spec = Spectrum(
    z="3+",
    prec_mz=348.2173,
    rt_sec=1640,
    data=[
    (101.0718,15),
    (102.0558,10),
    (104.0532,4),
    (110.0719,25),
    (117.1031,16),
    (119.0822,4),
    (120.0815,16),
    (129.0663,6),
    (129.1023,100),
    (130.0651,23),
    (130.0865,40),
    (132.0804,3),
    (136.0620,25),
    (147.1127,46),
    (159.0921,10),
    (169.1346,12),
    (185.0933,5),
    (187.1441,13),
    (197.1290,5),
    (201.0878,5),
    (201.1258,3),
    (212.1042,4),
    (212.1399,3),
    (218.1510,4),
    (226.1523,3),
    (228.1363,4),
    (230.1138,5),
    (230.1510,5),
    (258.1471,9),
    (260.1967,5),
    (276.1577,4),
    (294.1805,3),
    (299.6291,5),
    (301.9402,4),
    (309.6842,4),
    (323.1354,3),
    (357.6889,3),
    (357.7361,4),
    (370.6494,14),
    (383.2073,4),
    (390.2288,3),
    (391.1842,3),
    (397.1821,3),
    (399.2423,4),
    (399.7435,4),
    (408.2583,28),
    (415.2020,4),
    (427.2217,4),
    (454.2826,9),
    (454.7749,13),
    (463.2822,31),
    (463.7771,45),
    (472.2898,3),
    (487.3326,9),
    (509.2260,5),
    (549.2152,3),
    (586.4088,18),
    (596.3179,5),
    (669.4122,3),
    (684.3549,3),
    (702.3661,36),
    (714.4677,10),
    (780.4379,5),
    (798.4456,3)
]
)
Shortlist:
  VQTQVRLAK [99%]
PTMs: none
Chemical formula: C45H83N15O13
Theoretical neutral mass: 1041.6295 Da
Error: +0.6 ppm
Share of listed intensity explained: 50%
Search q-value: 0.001
From protein: Islet cell autoantigen 1 (Ica1, P97411)
Location: 193-201
Species: Mus musculus
Peak annotations: y1-18 (129.1023), y1 (147.1127), y8-17^2 (463.7771), y1-17 (130.0865), y8-18^2 (463.2822), y7^2 (408.2583), y5 (586.4088), Q immonium (101.0718), y6 (714.4677), y4 (487.3326), y6^2 (357.7361), y2 (218.1510), b2 (228.1363), y7-17^2 (399.7435), y8^2 (472.2898), y2-17 (201.1258)

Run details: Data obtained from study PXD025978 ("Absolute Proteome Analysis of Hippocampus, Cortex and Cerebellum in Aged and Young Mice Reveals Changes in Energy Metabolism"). The sample is from Mus musculus. Sample conditions: strain: C57BL/10J; extract: SDS lysate, MED FASP LysC and trypsin digest. Digestion: trypsin. Fragmentation by HCD; spectra measured on Q Exactive HF.